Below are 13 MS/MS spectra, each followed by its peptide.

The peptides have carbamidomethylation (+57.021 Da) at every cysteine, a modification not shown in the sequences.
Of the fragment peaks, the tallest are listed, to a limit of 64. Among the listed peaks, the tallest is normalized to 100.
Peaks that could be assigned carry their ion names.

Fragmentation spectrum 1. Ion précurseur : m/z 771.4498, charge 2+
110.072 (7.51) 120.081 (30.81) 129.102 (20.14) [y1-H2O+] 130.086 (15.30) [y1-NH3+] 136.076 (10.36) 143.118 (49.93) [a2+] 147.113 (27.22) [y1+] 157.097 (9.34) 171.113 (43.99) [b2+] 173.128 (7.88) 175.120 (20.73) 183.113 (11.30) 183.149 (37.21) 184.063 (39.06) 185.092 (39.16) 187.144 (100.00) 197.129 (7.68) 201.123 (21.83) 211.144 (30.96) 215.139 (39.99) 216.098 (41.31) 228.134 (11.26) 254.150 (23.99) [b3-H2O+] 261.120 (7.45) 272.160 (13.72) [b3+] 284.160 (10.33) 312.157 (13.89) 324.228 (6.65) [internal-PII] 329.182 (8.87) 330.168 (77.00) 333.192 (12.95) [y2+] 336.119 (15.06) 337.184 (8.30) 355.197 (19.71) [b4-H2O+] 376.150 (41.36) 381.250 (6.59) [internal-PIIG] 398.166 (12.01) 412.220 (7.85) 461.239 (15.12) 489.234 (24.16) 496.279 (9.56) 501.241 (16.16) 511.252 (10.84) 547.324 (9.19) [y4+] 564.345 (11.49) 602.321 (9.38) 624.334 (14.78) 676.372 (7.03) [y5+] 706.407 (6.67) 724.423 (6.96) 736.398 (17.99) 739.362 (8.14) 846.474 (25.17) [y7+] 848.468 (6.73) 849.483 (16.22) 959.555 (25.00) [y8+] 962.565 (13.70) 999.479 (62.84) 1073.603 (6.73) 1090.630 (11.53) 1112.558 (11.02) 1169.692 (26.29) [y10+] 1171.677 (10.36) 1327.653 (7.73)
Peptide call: AVTTPIIGIETLWK
Match confidence: firm
Other possibilities: none found
Matched intensity: 26% | Stretches of unproven order: A1-V2, P5-I6, G8-I9, T11-L12

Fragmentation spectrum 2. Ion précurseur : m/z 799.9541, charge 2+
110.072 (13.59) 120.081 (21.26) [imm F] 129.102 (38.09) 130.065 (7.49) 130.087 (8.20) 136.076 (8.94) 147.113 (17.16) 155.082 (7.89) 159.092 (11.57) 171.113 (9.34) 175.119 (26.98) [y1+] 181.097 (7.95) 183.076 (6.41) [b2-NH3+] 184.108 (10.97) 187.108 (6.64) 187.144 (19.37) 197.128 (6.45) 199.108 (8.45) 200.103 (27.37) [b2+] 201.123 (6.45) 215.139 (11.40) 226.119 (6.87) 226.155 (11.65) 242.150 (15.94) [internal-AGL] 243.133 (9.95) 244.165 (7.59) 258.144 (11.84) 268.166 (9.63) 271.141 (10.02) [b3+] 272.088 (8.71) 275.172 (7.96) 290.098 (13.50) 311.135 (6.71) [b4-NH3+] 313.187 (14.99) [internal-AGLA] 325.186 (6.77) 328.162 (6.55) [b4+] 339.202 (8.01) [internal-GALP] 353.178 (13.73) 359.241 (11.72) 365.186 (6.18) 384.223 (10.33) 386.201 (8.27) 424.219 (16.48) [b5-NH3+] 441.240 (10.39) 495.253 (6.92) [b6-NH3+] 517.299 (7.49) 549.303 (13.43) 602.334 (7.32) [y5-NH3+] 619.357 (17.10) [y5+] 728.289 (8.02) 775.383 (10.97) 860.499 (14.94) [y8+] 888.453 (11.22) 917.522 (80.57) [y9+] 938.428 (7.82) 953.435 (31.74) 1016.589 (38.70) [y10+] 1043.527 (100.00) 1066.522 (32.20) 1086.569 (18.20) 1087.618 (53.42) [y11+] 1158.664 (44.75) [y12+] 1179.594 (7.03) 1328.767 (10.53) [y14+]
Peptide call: AQAGLAAVGGALPFSLR
Match confidence: firm
Other possibilities: none found
Matched intensity: 42% | Stretches of unproven order: A1-Q2, G10-L12, P13-L16

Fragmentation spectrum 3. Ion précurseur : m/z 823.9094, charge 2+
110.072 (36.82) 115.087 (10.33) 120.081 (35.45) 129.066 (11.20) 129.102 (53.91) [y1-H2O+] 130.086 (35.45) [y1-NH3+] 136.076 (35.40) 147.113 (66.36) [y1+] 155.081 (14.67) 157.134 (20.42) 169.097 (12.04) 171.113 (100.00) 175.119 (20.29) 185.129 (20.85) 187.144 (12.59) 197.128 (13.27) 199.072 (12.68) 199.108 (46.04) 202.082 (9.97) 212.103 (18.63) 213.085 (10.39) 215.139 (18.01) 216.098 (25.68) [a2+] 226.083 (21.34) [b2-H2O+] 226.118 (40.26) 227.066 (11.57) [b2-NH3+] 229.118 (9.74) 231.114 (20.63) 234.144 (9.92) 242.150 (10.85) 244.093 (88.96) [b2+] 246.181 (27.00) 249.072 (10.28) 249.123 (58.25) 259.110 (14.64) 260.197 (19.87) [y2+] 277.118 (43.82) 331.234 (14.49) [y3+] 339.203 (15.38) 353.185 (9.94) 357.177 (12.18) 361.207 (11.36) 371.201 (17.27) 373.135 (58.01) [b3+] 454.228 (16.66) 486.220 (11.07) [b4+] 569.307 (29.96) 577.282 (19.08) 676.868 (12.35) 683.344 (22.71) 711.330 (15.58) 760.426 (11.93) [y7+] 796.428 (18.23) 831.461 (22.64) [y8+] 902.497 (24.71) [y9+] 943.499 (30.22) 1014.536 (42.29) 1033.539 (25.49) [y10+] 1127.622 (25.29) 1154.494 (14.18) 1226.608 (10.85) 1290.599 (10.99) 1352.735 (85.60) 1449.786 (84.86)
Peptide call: NEELQMAASENVALK
Match confidence: firm
Other possibilities: none found
Matched intensity: 29% | Stretches of unproven order: N1-E2, S9-V12

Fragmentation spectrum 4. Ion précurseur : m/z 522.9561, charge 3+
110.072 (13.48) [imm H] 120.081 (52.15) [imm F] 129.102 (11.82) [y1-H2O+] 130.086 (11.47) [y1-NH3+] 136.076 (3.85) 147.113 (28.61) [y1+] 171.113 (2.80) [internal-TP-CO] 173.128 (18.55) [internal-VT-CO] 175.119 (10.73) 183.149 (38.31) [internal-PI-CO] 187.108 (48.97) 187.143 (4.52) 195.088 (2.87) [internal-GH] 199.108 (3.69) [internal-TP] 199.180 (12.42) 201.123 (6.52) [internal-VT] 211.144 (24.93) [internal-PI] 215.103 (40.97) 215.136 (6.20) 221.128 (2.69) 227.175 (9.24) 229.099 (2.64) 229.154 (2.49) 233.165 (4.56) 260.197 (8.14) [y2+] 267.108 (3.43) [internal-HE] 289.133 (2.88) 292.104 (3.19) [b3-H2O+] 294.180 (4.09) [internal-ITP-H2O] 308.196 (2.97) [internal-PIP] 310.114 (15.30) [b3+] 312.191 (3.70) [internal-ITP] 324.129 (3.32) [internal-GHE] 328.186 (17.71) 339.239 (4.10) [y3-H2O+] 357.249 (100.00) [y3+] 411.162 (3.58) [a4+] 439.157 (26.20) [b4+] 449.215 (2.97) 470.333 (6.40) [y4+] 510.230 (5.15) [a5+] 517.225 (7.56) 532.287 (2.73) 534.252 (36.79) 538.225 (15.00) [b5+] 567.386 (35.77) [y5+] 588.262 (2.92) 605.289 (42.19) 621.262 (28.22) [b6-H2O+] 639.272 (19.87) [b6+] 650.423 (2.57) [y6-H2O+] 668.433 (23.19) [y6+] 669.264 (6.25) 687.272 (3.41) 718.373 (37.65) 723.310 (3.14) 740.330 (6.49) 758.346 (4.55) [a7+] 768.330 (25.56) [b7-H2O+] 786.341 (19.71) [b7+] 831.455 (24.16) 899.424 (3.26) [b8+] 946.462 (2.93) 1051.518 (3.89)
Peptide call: DGHEVTFITPIPIK
Match confidence: firm
Other possibilities: none found
Matched intensity: 62% | Protein: UDP-glucosyltransferase 2 (LOC118277906, A0A9R0DZW3) | Stretches of unproven order: D1-H3

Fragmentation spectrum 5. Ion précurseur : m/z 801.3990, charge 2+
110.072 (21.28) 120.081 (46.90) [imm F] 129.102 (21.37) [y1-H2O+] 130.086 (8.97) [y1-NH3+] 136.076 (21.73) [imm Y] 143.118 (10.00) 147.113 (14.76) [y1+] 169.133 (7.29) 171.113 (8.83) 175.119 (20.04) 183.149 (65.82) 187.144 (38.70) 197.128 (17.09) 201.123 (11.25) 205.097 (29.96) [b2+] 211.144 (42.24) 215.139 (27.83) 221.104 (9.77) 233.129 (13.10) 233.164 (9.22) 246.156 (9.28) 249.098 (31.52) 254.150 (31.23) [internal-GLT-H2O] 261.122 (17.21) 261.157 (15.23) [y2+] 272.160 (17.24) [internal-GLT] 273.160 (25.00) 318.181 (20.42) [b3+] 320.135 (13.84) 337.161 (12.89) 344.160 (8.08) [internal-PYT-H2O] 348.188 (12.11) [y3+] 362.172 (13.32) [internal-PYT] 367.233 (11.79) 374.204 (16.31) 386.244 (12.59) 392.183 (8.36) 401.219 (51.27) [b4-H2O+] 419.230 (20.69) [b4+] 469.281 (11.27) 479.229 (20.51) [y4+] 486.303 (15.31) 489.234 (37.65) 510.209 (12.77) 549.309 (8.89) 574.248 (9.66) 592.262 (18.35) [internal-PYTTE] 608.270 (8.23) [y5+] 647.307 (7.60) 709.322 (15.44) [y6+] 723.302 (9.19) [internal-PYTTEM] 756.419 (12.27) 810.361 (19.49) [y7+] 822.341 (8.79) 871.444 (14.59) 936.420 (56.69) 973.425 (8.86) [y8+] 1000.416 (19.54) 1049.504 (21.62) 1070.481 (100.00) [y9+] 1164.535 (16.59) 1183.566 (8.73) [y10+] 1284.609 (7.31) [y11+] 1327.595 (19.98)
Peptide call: FGLTLPYTTEMSNK
Match confidence: firm
Other possibilities: none found
Matched intensity: 43% | Stretches of unproven order: F1-G2

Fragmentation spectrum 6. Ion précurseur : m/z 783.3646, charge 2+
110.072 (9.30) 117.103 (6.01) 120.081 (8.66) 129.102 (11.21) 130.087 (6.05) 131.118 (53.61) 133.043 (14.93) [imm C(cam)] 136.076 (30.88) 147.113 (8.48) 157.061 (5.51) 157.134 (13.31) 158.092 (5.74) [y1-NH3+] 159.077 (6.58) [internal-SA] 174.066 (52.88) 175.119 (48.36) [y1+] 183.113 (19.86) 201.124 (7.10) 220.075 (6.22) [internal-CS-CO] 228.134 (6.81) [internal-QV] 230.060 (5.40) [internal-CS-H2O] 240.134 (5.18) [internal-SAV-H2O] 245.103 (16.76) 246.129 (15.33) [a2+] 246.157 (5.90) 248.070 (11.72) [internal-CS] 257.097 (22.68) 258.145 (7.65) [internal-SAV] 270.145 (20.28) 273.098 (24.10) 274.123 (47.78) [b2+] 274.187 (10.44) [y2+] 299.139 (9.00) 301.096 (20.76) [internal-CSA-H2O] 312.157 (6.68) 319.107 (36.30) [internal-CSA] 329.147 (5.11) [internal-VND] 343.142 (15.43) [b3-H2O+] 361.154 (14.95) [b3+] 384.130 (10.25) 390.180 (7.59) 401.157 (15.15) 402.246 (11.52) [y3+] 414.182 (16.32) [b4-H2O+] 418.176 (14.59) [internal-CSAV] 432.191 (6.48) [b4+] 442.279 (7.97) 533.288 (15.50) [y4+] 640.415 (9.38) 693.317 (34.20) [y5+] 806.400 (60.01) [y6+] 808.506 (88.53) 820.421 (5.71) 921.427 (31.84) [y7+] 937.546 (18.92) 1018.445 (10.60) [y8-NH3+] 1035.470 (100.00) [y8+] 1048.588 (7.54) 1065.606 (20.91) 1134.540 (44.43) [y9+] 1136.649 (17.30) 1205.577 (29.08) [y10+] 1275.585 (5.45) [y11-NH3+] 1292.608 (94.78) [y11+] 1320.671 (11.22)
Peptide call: ICSAVNDLCMQVR
Match confidence: firm
Other possibilities: none found
Matched intensity: 58% | Stretches of unproven order: I1-C2

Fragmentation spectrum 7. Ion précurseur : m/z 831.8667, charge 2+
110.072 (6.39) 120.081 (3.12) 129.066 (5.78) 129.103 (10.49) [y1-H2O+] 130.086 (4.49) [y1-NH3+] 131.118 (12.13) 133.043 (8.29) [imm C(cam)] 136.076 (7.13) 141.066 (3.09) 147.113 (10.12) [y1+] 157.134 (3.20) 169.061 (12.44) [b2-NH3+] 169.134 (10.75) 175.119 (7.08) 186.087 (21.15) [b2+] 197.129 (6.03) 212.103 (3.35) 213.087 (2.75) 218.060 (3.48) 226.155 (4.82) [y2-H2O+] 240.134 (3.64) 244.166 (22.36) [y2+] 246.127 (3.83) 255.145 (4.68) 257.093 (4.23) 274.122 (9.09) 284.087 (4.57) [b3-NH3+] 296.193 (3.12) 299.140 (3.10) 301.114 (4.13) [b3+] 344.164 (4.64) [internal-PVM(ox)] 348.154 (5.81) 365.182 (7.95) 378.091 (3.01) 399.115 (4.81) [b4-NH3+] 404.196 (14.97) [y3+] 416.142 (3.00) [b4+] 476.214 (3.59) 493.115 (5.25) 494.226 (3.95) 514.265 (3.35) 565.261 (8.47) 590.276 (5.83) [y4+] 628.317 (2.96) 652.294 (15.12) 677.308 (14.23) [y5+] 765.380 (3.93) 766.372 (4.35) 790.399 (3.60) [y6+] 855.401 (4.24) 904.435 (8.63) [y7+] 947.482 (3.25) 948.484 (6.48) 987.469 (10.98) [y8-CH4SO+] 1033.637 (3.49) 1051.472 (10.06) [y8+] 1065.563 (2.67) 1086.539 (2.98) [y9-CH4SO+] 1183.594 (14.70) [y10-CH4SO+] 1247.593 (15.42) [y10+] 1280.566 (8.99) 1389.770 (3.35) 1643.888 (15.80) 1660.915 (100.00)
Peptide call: GQDDPVM(ox)NLSWCPK
Match confidence: firm
Other possibilities: none found
Matched intensity: 40% | Stretches of unproven order: G1-Q2, P5-V6

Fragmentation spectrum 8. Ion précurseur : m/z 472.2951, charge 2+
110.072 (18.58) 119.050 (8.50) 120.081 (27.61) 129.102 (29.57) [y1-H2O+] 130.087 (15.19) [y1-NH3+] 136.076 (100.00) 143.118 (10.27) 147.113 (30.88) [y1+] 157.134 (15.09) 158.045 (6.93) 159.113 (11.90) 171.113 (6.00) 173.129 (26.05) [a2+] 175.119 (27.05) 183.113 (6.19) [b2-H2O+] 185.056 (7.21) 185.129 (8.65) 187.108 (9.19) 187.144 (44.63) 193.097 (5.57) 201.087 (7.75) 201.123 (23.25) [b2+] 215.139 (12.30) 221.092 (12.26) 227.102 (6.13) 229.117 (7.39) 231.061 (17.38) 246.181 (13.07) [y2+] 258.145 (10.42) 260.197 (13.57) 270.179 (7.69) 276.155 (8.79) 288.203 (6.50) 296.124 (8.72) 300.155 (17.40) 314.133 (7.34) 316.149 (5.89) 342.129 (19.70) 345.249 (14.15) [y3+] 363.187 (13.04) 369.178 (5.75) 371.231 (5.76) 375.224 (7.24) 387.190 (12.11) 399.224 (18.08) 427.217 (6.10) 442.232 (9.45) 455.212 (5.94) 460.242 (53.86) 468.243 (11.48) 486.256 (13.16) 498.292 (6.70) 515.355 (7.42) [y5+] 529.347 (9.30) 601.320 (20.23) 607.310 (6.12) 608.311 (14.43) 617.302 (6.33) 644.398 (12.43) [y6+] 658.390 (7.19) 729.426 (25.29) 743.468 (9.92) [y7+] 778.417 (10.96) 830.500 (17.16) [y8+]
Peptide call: ISVEAVVVK
Match confidence: firm
Other possibilities: none found
Matched intensity: 22% | Stretches of unproven order: A5-V6

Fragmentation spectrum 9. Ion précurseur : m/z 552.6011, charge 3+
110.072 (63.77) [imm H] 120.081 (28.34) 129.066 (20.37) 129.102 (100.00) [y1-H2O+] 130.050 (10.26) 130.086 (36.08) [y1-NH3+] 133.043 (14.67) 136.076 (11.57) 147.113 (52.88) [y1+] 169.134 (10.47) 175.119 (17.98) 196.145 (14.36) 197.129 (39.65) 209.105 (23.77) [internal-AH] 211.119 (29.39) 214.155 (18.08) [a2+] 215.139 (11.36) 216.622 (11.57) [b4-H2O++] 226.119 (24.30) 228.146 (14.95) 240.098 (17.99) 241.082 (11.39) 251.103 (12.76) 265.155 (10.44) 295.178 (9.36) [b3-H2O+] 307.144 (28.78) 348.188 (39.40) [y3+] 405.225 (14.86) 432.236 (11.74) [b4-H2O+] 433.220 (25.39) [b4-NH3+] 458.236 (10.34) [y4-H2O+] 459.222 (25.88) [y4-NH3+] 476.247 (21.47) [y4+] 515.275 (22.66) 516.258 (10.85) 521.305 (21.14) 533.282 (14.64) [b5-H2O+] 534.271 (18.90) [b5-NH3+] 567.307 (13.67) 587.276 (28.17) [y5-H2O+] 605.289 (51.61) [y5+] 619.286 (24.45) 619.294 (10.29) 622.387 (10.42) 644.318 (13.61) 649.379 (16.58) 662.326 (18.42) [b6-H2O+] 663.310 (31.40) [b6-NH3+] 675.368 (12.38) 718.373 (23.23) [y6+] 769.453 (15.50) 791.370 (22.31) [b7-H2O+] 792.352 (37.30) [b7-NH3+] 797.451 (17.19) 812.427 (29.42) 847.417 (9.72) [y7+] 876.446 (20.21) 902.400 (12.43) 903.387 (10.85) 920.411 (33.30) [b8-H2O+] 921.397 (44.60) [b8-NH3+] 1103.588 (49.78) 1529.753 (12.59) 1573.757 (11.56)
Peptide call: QIAHTEEEIEQSNK
Match confidence: good
Other possibilities: none found
Matched intensity: 54% | Stretches of unproven order: Q1-E7, S12-N13

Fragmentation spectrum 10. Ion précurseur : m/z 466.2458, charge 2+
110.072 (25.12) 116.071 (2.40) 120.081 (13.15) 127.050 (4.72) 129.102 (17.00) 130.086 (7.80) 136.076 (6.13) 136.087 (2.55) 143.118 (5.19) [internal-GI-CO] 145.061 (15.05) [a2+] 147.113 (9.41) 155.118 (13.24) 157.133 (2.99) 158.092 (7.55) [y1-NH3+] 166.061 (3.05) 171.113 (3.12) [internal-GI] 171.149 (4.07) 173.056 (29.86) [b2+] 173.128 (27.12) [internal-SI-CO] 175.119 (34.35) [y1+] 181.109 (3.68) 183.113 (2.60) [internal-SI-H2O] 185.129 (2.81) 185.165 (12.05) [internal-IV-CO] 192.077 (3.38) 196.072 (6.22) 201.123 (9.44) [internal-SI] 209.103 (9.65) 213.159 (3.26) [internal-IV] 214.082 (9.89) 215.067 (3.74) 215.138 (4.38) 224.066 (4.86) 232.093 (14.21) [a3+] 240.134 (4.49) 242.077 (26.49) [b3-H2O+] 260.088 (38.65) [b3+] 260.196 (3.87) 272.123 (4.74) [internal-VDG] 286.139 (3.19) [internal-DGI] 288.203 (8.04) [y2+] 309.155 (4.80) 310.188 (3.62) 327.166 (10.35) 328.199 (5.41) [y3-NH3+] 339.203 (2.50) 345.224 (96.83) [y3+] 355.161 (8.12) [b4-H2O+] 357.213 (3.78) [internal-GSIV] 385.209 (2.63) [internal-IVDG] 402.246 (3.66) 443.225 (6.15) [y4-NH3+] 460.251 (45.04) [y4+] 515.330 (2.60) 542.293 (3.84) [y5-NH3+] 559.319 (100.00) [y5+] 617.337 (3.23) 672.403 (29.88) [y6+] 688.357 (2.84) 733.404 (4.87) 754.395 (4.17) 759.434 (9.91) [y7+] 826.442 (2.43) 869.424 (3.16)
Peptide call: DGSIVDGIR
Match confidence: firm
Other possibilities: none found
Matched intensity: 72% | Stretches of unproven order: D1-G2

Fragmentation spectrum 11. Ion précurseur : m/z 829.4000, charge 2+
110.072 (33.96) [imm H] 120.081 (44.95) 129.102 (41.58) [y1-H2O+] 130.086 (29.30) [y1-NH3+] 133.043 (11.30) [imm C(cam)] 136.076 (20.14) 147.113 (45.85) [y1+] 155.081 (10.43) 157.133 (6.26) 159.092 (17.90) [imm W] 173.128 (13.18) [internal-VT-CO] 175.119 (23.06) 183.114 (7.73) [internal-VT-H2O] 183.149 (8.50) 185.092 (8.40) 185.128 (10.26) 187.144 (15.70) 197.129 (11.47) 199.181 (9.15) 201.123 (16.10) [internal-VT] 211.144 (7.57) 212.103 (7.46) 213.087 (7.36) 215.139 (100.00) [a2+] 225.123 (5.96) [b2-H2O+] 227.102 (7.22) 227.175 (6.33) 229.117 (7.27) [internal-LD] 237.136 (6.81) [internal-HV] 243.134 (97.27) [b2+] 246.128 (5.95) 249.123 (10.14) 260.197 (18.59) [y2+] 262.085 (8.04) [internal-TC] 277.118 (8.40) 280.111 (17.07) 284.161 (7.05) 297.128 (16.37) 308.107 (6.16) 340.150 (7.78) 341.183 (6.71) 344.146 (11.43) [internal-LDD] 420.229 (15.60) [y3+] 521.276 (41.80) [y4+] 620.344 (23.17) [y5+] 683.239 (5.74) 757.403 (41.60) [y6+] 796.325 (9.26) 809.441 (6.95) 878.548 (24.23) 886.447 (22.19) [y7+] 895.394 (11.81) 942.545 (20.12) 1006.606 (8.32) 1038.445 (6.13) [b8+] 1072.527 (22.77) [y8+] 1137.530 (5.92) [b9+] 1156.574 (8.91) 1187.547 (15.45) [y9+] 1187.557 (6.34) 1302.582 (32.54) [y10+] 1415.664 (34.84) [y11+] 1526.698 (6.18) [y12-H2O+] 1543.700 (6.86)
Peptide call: IELDDWEHVTCLK
Match confidence: firm
Other possibilities: none found
Matched intensity: 65% | Stretches of unproven order: I1-E2

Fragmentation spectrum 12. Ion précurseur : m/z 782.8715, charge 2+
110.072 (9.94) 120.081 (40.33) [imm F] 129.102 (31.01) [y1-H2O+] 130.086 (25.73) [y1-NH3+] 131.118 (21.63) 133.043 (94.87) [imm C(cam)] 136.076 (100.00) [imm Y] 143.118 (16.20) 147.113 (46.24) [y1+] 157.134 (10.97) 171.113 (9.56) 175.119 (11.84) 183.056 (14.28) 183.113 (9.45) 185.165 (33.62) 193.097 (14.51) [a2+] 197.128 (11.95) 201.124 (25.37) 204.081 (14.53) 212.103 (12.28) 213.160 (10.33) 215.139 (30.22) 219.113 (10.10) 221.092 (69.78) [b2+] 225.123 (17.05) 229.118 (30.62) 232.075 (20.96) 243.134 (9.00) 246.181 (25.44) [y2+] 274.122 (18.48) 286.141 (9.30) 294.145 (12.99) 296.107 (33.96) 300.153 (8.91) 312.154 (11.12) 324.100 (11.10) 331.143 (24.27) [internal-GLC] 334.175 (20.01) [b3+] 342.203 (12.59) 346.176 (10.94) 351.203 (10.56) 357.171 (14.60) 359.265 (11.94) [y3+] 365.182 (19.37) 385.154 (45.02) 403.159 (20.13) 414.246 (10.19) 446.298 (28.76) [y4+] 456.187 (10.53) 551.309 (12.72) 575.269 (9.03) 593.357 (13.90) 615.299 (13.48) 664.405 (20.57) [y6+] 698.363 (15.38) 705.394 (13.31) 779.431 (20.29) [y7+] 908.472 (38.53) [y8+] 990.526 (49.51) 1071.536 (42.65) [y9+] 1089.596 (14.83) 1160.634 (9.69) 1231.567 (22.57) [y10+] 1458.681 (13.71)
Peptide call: YGLCYEDAFSLVK
Match confidence: firm
Other possibilities: none found
Matched intensity: 47% | Stretches of unproven order: Y1-G2, A8-F9

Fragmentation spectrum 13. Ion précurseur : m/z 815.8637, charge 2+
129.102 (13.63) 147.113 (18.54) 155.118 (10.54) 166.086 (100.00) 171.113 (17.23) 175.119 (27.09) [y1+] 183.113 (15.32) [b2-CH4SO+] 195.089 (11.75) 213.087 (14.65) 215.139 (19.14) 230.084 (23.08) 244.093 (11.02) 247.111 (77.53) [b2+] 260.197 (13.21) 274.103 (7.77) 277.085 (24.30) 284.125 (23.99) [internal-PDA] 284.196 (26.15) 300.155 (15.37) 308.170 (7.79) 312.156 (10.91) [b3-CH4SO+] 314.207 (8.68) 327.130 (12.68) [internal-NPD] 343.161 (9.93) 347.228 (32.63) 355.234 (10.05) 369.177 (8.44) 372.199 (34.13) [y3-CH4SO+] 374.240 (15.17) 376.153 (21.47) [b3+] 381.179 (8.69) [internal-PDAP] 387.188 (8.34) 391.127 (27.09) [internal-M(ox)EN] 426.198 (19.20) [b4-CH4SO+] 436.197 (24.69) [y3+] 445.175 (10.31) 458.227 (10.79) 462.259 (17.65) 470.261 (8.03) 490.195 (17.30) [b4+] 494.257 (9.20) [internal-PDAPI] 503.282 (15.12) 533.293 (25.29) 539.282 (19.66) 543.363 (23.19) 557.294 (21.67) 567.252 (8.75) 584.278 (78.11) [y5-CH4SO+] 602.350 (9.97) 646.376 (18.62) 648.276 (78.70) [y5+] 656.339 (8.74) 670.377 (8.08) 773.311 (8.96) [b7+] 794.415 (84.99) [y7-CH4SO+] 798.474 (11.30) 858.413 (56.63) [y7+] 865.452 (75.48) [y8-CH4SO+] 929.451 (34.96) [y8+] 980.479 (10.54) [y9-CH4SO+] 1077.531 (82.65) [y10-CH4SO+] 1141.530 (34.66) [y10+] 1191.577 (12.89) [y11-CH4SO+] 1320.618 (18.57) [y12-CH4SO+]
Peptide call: VM(ox)ENPDAPIPDNM(ox)R
Match confidence: firm
Other possibilities: none found
Matched intensity: 58% | Stretches of unproven order: V1-M2, P5-D6, P8-I9, P10-D11, N12-M13

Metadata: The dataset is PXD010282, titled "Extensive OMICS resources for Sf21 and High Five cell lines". The study covers Spodoptera frugiperda and Trichoplusia ni. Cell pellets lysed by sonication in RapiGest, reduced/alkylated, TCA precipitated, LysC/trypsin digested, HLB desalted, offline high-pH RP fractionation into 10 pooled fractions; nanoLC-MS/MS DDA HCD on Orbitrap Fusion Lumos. Cleavage enzyme: trypsin. The software merged each recognised isotope cluster into one peak at charge 1.